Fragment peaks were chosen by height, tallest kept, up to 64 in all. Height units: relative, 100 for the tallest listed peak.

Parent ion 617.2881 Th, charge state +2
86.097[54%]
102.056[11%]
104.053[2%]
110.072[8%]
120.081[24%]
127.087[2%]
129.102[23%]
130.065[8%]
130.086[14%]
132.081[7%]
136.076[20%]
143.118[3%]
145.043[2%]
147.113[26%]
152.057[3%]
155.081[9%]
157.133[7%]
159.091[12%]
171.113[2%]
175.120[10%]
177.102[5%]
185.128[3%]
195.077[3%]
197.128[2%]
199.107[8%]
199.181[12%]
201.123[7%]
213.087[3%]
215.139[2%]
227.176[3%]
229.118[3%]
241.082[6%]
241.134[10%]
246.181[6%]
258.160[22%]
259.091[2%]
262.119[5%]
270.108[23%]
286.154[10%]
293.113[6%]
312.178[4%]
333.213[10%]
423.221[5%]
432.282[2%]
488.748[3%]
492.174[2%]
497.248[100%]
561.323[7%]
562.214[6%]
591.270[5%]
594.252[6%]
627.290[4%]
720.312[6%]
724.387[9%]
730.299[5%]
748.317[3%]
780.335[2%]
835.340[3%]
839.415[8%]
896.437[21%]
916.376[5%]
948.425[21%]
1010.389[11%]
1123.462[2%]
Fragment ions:
147.113 y1
246.181 y2
333.213 y3
432.282 y4
561.323 y5
724.387 y6
839.415 y7
896.437 y8
497.248 y9++
241.082 b2
129.102 y1-H2O
130.086 y1-NH3
492.174 b5-H2O
213.087 a2
270.108 int PGD
562.214 int PGDYE
102.056 imm E
136.076 imm Y
Hits:
1) (-17.03)-QEPGDYEVSVK (confidence 99%)
Modified residues: cyclisation to pyroglutamate on the N-terminus | Molecular formula: C54H80N12O21 | Calculated monoisotopic mass: 1232.5561 Da | Explained intensity: 47% | Bonds covered: 9 of 10 | Protein: Filamin-A (FLNA, P21333) | Residues: 2300-2310 | Protein's organism: Homo sapiens

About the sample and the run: The sample derives from Homo sapiens. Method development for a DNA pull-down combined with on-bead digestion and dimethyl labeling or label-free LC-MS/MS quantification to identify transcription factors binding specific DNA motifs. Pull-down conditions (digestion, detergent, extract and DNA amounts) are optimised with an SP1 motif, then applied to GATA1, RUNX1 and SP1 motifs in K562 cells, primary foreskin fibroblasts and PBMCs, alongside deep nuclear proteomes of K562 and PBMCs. Sample conditions: material: peripheral blood mononuclear cell nuclear extract; treatment: none (nuclear proteome); extract: nuclear extract, FASP digest; method: label-free, SAX fractionation; fraction: SAX pH 3. Fragmented by HCD.